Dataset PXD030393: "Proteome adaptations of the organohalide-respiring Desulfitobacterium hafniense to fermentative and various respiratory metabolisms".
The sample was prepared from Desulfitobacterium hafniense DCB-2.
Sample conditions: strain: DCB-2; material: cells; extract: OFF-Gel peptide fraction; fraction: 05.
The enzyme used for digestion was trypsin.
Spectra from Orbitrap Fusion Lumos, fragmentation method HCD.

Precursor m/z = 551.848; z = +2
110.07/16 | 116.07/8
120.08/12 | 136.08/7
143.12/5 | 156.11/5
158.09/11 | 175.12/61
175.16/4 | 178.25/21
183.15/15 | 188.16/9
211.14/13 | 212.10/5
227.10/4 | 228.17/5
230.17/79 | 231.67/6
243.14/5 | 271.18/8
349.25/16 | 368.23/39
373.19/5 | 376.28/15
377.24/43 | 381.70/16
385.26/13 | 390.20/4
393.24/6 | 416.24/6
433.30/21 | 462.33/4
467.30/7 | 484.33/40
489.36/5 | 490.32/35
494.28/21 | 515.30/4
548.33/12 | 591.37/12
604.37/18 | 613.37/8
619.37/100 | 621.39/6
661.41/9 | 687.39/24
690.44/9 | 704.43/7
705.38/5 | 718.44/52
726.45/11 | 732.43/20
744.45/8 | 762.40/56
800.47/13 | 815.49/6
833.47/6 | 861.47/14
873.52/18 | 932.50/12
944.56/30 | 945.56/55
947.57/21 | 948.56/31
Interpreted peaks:
120.08 → imm(F)
158.09 → y1-NH3+
175.12 → y1+
183.15 → internal PL-CO
211.14 → internal PL
230.17 → cleaved tag
243.14 → internal IE
271.18 → y2-NH3+
349.25 → a1+
368.23 → y3-NH3+
377.24 → b1+
385.26 → y3+
462.33 → a2+
467.30 → y4-NH3+
484.33 → y4+
490.32 → b2+
591.37 → a3+
613.37 → y5+
619.37 → b3+
690.44 → a4+
718.44 → b4+
726.45 → y6+
815.49 → b5+
Peptide call: [TMT6plex]-FIEVPLR (near certain)
Modified residues: a TMT 6/10/11-plex tag on the N-terminus
Elemental formula: C50[13C]4H88N11[15N]O12
Calculated monoisotopic mass: 1101.6749 Da
Share of listed intensity explained: 52%
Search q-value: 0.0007
Precursor neutral mass: 1101.681 Da
Order not fixed by the main ion series: none
Likely co-fragmented peptide: [TMT6plex]-FINQIM[Oxidation]LDGK[TMT6plex] (3+, m/z 551.66): y1+ 376.28, y2+ 433.30, y3+ 548.33, b3+ 604.37, y4+ 661.41, b4+ 732.43